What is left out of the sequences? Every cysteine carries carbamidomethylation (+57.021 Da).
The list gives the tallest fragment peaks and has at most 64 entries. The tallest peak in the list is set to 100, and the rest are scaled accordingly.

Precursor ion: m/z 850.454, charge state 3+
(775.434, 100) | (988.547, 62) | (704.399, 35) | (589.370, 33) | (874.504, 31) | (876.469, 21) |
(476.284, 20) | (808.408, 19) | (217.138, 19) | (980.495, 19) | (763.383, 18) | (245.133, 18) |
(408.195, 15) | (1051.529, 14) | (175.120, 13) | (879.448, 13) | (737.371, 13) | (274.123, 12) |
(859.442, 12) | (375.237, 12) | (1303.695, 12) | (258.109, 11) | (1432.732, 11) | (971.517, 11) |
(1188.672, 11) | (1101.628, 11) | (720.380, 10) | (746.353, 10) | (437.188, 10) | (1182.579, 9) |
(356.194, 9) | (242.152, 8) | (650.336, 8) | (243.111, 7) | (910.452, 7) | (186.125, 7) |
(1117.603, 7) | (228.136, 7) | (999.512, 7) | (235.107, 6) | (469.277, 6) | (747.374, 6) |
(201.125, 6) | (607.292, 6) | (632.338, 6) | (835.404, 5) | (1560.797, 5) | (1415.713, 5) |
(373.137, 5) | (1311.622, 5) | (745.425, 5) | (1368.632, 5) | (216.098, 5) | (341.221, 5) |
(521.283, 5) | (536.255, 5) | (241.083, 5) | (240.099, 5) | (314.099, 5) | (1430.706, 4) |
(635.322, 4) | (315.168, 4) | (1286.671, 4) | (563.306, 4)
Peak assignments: 175.120 (y1 +R) | 375.237 (y3 +SL) | 476.284 (y4 +T) | 589.370 (y5 +L) | 704.399 (y6 +D) | 775.434 (y7 +A) | 874.504 (y8 +V) | 988.547 (y9 +N) | 1101.628 (y10 +L) | 1188.672 (y11 +S) | 1303.695 (y12 +D) | 1432.732 (y13 +E) | 1560.797 (y14 +Q) | 245.133 (b2 +IM) | 408.195 (b3 +Y) | 521.283 (b4 +L) | 635.322 (b5 +N) | 763.383 (b6 +Q) | 876.469 (b7 +L) | 1117.603 (b9 +LQ) | 971.517 (y9-NH3) | 1286.671 (y12-NH3) | 1415.713 (y13-NH3) | 746.353 (b6-NH3) | 859.442 (b7-NH3) | 1430.706 (b12-H2O) | 217.138 (a2) | 201.125 (internal SL) | 228.136 (internal LN) | 240.099 (internal QE-H2O) | 242.152 (internal QL) | 243.111 (internal NQ) | 258.109 (internal QE) | 315.168 (internal SLN) | 356.194 (internal LNQ) | 373.137 (internal QED) | 469.277 (internal LNQL)
Potential peptides:
#1 IMYLNQLLQEDSLNVADLTSLR (prob. 0.99)
Chemical formula: C111H185N29O37S
Taxon: Equus caballus
Neutral mass: 2548.340 Da

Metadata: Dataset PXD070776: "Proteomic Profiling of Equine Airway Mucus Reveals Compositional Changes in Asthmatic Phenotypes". Biological source: Equus caballus. The study asks how the protein composition of airway mucus changes in equine asthma. Mucus was isolated from bronchoalveolar lavage fluid of healthy horses and of horses with mild to moderate or severe asthma, mostly in technical triplicate, and quantified by label-free proteomics. The sample: material: airway mucus from bronchoalveolar lavage fluid; extract: Alcian Blue precipitated mucus pellet, FASP tryptic digest. Cleavage enzyme: trypsin. For these measurements the instrument was Q Exactive HF and fragmentation was done by HCD.